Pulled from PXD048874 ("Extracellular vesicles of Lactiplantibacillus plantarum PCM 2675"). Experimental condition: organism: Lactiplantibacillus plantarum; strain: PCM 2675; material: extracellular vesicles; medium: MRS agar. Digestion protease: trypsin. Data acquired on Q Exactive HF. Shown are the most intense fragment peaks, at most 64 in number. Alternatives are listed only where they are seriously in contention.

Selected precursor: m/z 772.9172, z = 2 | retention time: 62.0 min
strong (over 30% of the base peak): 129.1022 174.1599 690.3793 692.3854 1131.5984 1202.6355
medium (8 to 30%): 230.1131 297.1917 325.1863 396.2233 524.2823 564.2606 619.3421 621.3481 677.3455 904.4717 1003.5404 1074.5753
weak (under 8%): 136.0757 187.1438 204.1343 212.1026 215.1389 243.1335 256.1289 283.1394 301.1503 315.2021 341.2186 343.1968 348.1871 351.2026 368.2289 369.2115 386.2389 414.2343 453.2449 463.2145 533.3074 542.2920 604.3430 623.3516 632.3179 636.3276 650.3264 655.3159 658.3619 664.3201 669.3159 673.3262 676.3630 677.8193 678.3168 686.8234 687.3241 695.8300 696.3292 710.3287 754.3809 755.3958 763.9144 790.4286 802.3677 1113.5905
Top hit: AGTLAGAVNLLTDGSGK - 99%
Chemical formula: C65H113N19O24
Monoisotopic mass: 1543.8206 Da
Matched intensity: 51%
Bond coverage: 12 of 16
Source protein: YhgE/Pip family protein (JH395_03215, A0AAX1KB17)
Residues: 382-398
Precursor neutral mass: 1543.820 Da
Order taken from the database: A1-T3, G14-S15, G16-K17
Ions assigned: 204.1343 [y(2)], 348.1871 [y(4)], 463.2145 [y(5)], 564.2606 [y(6)], 677.3455 [y(7)], 790.4286 [y(8)], 904.4717 [y(9)], 1003.5404 [y(10)], 1074.5753 [y(11)], 1131.5984 [y(12)], 1202.6355 [y(13)], 658.3619 [y(14)++], 230.1131 [b(3)], 343.1968 [b(4)], 414.2343 [b(5)], 542.2920 [b(7)], 755.3958 [b(9)], 129.1022 [y(1)-H2O], 1113.5905 [y(12)-H2O], 212.1026 [b(3)-H2O], 325.1863 [b(4)-H2O], 396.2233 [b(5)-H2O], 453.2449 [b(6)-H2O], 524.2823 [b(7)-H2O], 623.3516 [b(8)-H2O], 315.2021 [a(4)], 386.2389 [a(5)], 763.9144 [precursor-H2O++], 187.1438 [internal-TL-CO], 215.1389 [internal-TL], 341.2186 [internal-NLL]